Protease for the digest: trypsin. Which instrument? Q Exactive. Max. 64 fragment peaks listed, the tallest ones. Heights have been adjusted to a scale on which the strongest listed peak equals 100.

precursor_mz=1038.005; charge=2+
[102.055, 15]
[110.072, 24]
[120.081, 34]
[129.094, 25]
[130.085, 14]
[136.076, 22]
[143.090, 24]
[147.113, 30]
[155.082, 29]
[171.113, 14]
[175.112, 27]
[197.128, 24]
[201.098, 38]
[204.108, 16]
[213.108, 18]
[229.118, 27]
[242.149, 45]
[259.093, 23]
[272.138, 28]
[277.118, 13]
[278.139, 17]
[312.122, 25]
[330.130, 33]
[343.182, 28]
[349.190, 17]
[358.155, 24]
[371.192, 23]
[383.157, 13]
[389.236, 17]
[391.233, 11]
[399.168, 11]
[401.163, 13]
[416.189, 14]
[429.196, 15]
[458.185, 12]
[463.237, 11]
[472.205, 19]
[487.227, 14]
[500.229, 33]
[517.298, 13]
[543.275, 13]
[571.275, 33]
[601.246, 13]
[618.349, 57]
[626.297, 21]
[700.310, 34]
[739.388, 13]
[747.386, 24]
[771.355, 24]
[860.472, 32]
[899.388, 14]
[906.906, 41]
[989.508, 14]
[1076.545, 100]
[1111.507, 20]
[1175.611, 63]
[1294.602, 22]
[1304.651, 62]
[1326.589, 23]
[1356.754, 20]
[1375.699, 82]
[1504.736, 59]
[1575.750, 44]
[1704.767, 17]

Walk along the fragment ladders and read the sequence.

Converting the precursor at m/z 1038.005 (2+) to neutral mass gives 2073.995 Da.

Start at 19.018 (water plus a proton) and follow the y series from the C-terminus:
y1 147.113: +128.095 = K
y3 389.236: +242.123 = a gap consistent with E + L/I, or K + N
y4 517.298: +128.062 = Q
y5 618.349: +101.051 = T
y6 747.386: +129.037 = E
y7 860.472: +113.086 = L/I
y8 989.508: +129.036 = E
y9 1076.545: +87.037 = S
y10 1175.611: +99.066 = V
y11 1304.651: +129.040 = E
y12 1375.699: +71.048 = A
y13 1504.736: +129.037 = E
Step from the last y ion to MH+: 570.27 = a stretch of undetermined residues

The b series is read from the N-terminus and starts from a proton (1.007):
b 242.149: +241.142 = a gap consistent with L/I + Q
b 371.192: +129.043 = E
b 500.229: +129.037 = E
b 571.275: +71.046 = A
b 700.310: +129.035 = E
b 771.355: +71.045 = A

Result: (241.142 Da)EEAEAEVSELETQ(242.123 Da)K, incomplete where a mass is shown. Mass does not tell L from I, so L stands for either.

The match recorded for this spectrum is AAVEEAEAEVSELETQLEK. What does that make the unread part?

241.142 = AAV (calculated 241.143)
242.123 = LE (calculated 242.127)
The whole peptide comes to 2073.995 Da, against 2073.995 measured.

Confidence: 99%
Fragment ions: imm E = 102.055, y1-17 = 130.085, y1 = 147.113, int AV = 171.113, int VE = 229.118, b3 = 242.149, int EE = 259.093, int EEA = 330.130, b4 = 371.192, y3 = 389.236, int EAEA = 401.163, int AVEE = 429.196, b5 = 500.229, y4 = 517.298, a6 = 543.275, b6 = 571.275, y5 = 618.349, b7 = 700.310, y6 = 747.386, b8 = 771.355, y7 = 860.472, y8 = 989.508, y9 = 1076.545, y10 = 1175.611, y11 = 1304.651, y12 = 1375.699, y13 = 1504.736, y14 = 1575.750
Probably co-isolated: DFPGFNASQDADALYNAMK, charge 2, m/z 1037.96; its peaks: y3 = 349.190, y5 = 626.297, y10 = 1111.507, y12 = 1326.589